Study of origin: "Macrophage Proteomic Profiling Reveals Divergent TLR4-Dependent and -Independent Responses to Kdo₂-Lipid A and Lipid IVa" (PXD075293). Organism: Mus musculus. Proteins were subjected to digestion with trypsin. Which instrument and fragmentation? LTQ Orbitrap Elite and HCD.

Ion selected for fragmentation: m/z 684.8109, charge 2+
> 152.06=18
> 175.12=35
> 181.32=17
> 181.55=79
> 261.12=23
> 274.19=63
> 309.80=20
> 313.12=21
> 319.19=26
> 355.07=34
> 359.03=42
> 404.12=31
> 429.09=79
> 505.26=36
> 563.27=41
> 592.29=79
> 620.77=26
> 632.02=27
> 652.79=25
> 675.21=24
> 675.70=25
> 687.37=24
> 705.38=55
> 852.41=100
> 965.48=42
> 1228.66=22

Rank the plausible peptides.
GADC[+57.0215]IM[+15.9949]LSGETAK
Confidence in the match: 99%
Other contenders: none found

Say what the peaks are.
319.19 is y3, 404.12 is b4, 505.26 is y5, 563.27 is y10²⁺, 592.29 is y6, 620.77 is y11²⁺, 687.37 is y7-H2O, 705.38 is y7, 852.41 is y8, 965.48 is y9

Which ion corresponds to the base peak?
The ion observed at m/z 852.41 is y8. It represents the last 8 residues (MLSGETAK), charge 1+.

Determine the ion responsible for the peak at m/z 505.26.
For m/z 505.26, the assignment is y5: the last 5 residues (GETAK), charge 1+.